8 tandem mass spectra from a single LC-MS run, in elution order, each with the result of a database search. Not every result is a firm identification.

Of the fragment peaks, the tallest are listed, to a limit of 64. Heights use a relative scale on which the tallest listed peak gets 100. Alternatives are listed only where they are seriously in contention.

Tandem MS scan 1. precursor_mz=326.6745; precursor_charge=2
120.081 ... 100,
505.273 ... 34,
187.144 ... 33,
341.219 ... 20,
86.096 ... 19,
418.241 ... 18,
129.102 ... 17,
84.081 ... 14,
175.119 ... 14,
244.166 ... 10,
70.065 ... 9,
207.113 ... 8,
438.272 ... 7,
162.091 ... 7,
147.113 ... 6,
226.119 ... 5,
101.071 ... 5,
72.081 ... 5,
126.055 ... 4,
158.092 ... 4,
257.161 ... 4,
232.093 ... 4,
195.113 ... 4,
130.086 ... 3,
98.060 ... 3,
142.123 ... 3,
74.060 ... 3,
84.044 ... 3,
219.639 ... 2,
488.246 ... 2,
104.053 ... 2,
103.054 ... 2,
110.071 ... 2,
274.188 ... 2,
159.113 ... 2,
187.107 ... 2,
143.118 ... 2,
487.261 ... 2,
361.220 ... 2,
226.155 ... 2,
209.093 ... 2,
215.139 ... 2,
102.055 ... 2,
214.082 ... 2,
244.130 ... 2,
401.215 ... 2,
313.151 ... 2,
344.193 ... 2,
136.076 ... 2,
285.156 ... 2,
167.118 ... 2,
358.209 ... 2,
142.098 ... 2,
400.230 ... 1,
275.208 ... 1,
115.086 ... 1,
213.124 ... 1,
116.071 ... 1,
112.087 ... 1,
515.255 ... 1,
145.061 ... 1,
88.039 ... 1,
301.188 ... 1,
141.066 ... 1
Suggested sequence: none found

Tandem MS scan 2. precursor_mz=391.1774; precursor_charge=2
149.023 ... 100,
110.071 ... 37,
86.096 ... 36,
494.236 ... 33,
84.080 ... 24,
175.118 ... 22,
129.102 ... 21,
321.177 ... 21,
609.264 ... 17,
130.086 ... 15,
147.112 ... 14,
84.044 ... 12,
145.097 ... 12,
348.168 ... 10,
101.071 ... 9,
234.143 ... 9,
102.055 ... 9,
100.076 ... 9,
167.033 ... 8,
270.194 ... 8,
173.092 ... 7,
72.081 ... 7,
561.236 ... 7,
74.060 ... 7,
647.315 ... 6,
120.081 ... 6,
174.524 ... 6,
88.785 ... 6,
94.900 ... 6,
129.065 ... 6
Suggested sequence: ATDGFDR
Conf.: uncertain
Other candidates: -
Fragment annotation:
m/z 494.24: y4
m/z 175.12: y1
m/z 609.26: y5
m/z 145.10: a2
m/z 173.09: b2
m/z 74.06: immonium T
m/z 120.08: immonium F

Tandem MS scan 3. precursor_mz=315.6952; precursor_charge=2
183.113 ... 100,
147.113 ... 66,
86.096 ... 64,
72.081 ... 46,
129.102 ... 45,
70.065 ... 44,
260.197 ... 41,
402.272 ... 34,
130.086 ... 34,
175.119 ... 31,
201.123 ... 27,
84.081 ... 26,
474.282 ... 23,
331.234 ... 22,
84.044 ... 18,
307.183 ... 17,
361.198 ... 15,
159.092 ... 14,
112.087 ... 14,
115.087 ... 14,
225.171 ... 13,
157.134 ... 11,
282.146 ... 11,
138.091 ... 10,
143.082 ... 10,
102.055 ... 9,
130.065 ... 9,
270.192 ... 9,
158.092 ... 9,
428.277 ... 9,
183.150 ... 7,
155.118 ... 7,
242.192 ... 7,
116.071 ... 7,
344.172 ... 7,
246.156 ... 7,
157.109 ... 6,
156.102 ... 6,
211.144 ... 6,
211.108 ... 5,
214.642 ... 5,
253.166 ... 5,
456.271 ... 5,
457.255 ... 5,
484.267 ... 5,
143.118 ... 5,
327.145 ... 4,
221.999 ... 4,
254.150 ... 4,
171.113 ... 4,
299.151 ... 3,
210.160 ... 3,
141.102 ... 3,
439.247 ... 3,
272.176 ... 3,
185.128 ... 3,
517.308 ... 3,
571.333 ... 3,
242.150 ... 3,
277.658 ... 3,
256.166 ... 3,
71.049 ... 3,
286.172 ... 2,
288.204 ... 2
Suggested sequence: no peptide assigned

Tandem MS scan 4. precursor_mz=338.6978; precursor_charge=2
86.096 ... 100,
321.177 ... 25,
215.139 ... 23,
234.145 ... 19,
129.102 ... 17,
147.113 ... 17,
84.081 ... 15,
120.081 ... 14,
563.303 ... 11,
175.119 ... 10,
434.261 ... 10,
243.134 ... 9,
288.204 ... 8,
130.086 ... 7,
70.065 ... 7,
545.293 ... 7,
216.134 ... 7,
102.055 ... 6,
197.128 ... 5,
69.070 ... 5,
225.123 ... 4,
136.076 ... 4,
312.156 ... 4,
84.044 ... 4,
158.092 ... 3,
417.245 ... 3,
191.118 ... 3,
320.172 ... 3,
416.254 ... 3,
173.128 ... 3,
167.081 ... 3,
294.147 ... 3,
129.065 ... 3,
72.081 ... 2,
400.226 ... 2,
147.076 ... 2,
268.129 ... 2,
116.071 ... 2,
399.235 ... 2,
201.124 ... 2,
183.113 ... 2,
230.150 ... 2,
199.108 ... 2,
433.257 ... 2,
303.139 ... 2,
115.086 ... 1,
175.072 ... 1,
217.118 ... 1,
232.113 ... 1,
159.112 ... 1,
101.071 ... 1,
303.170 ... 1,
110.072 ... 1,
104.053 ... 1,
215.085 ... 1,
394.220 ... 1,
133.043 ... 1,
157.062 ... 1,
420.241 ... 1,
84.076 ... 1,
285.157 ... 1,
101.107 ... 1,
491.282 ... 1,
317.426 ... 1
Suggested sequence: not identified

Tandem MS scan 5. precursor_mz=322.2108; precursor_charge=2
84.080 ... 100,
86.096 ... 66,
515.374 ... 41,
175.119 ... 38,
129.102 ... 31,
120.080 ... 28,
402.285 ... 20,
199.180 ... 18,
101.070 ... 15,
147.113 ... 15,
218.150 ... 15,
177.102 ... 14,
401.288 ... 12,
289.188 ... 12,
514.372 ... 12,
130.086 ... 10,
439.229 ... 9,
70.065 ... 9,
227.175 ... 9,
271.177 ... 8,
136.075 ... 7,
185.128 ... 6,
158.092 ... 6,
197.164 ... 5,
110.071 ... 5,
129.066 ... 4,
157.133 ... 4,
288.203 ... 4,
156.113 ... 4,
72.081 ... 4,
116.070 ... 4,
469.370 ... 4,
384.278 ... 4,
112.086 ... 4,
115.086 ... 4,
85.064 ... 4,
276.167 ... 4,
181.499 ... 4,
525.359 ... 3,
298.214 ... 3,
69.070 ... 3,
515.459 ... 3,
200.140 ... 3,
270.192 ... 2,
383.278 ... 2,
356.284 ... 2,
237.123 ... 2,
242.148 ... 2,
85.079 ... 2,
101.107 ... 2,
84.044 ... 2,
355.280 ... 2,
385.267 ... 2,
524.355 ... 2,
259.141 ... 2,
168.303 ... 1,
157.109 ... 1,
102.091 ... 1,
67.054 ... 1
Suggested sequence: GAIIAAK
Conf.: uncertain
Other candidates: -
Fragment annotation:
m/z 84.08: immonium K-NH3
m/z 86.10: immonium L/I
m/z 129.10: y1-H2O
m/z 101.07: a2
m/z 147.11: y1
m/z 218.15: y2
m/z 289.19: y3
m/z 130.09: y1-NH3
m/z 271.18: y3-H2O
m/z 129.07: b2
m/z 298.21: int AII
m/z 200.14: y2-H2O
m/z 242.15: b3
m/z 101.11: immonium K

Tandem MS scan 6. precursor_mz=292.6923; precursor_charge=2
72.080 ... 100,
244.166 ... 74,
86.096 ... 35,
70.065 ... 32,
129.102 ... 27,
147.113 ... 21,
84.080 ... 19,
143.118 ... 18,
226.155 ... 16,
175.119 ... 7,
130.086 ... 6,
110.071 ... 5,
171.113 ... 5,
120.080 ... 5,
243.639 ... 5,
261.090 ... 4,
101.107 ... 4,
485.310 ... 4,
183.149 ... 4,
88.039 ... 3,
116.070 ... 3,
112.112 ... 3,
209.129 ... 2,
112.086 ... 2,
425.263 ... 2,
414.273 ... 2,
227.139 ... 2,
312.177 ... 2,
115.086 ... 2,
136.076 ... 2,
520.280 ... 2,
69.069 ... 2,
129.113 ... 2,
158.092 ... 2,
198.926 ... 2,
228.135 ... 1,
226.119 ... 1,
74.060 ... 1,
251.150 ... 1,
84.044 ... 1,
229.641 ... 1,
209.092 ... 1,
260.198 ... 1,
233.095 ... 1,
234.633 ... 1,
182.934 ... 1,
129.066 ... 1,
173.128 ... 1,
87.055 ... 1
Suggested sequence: unidentified

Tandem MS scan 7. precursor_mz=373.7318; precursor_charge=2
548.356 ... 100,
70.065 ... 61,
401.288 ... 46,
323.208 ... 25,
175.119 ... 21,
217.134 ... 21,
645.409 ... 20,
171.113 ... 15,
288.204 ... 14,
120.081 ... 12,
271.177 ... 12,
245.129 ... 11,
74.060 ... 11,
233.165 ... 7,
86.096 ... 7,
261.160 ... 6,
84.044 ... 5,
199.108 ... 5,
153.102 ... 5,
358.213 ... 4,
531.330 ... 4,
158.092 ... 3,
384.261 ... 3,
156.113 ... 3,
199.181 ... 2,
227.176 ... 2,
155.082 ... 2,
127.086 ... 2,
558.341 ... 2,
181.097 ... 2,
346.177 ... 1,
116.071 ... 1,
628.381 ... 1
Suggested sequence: KAALSTR
Conf.: outside chance
Other candidates: -
Fragment annotation:
m/z 175.12: y1
m/z 271.18: b3
m/z 74.06: immonium T
m/z 86.10: immonium L/I
m/z 158.09: y1-NH3
m/z 384.26: b4
m/z 346.18: y3-NH3

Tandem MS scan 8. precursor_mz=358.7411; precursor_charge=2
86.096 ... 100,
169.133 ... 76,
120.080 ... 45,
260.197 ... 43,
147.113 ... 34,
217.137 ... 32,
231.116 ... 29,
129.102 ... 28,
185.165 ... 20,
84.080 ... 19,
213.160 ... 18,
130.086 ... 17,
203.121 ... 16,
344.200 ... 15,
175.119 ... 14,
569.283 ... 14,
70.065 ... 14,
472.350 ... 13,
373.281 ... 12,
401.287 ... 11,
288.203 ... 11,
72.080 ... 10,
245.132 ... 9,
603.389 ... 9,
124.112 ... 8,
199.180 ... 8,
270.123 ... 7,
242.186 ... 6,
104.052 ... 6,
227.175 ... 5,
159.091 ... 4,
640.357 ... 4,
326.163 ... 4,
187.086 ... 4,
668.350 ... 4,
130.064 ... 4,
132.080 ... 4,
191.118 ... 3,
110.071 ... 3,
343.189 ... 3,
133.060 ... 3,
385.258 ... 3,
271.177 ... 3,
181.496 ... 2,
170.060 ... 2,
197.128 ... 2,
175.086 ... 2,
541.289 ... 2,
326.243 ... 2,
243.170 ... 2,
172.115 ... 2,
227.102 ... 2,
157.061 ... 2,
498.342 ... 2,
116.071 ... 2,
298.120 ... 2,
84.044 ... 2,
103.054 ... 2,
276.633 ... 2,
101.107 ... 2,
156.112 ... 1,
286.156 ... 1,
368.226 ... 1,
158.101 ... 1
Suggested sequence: unknown

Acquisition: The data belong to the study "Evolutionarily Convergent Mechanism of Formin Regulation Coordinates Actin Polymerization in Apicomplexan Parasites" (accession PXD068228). In terms of species, the sample is from Toxoplasma gondii ME49. Experimental condition: strain: ME49; extract: in-gel tryptic digest. Protein digestion was performed with trypsin. Spectra from Orbitrap Eclipse.